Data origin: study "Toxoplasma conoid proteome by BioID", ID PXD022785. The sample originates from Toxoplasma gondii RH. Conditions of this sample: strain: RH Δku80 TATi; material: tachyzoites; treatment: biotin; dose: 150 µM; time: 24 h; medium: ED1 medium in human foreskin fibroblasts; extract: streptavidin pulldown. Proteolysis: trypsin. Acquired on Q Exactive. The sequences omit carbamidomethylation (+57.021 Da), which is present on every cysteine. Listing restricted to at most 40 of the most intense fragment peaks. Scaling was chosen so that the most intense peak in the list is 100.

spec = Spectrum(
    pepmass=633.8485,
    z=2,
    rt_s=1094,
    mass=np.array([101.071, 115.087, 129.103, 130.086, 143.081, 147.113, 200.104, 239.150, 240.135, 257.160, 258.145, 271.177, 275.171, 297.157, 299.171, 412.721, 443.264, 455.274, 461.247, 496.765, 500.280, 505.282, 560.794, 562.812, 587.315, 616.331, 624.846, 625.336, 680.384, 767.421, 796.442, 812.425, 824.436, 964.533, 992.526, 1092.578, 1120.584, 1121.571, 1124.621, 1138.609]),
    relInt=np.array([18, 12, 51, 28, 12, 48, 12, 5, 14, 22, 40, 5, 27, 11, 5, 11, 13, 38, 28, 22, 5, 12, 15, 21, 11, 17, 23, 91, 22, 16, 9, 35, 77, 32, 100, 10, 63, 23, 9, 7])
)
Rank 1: AAGVRPQSGPAQK
Chance of being right: 99%
Formula: C53H91N19O17
Theoretical neutral mass: 1265.6840 Da
Share of listed intensity explained: 91%
Bond coverage: 10 of 12
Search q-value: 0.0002
Source protein: 60S ribosomal protein L24, putative (BN1205_104030, A0A0F7UZ06)
Residues: 128-140
Order not fixed by the main ion series: P6-Q7
Annotated peaks: [(992.526, "b11"), (625.336, "precursor-NH3^2"), (824.436, "b9"), (1120.584, "b12"), (129.103, "y1-H2O"), (147.113, "y1"), (258.145, "y2-NH3"), (455.274, "b5"), (812.425, "y8"), (964.533, "a11"), (461.247, "b10^2"), (130.086, "y1-NH3"), (275.171, "y2"), (624.846, "precursor-H2O^2"), (496.765, "b11^2"), (680.384, "b7"), (257.160, "y2-H2O"), (562.812, "y11^2"), (101.071, "imm(Q)"), (767.421, "b8"), (560.794, "b12^2"), (443.264, "y4"), (115.087, "a2"), (143.081, "b2"), (200.104, "b3"), (587.315, "y6"), (297.157, "int(PAQ)"), (412.721, "b9^2"), (1124.621, "y11"), (796.442, "a9"), (271.177, "a4"), (500.280, "y5"), (299.171, "b4")]